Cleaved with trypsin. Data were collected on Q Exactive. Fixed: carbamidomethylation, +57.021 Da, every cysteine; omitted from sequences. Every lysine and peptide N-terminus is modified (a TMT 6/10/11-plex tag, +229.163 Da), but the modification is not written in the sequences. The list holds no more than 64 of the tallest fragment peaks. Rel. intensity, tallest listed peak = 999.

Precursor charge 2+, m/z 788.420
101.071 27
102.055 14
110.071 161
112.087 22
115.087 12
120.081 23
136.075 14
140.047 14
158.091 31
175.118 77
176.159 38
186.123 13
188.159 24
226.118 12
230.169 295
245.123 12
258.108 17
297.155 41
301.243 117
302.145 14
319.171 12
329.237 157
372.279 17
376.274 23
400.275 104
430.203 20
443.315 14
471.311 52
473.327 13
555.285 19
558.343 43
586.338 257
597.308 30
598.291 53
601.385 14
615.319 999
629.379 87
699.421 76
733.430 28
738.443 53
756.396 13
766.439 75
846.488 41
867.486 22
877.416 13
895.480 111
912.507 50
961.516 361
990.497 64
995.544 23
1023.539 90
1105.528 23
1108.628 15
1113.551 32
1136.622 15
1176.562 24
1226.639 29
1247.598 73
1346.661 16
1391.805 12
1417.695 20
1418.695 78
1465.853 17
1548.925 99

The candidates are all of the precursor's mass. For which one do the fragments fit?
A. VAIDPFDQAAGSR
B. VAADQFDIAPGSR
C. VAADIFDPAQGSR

Pick C, VAADIFDPAQGSR. b and y ions that find a matching peak: 6 for A, 10 for B and 15 for C.

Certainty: 0.99
Marked peaks:
101.071  imm Q
112.087  imm R-NH3
120.081  imm F
158.091  y1-NH3
175.118  y1
230.169  tag ion
245.123  y2-NH3
258.108  internal AAD
297.155  internal PAQ
301.243  a1
302.145  y3-NH3
319.171  y3
329.237  b1
372.279  a2
400.275  b2
430.203  y4-NH3
443.315  a3
471.311  b3
558.343  a4
586.338  b4
597.308  y6-H2O
598.291  y6-NH3
615.319  y6
699.421  b5
846.488  b6
877.416  y8
961.516  b7
990.497  y9
1105.528  y10
1176.562  y11
1247.598  y12